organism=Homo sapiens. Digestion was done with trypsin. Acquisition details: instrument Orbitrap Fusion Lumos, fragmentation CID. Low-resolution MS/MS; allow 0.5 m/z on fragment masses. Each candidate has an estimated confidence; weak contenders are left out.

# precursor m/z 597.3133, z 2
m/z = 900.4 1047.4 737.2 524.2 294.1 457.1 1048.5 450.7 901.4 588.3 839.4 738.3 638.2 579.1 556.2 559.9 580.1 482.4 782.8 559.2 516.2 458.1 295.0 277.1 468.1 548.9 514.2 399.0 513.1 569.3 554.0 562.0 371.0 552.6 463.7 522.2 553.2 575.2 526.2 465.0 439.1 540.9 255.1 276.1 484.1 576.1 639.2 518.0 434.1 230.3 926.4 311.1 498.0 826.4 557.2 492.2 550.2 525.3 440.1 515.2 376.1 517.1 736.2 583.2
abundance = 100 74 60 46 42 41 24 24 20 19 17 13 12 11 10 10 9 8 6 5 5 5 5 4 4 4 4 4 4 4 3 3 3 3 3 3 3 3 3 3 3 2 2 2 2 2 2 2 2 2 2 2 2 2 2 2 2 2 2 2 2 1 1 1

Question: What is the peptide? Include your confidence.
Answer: (tmt)-GFGFVYFQ
Confidence: high, 99%
Not ruled out: nothing close

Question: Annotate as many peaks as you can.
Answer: 900.4 (b6), 1047.4 (b7), 737.2 (b5), 294.1 (y2), 457.1 (y3), 1048.5 (b7 13C), 901.4 (b6 13C), 588.3 (precursor-H2O++), 738.3 (b5 13C), 638.2 (b4), 556.2 (y4), 458.1 (y3 13C), 439.1 (y3-H2O), 639.2 (b4 13C), 557.2 (y4 13C)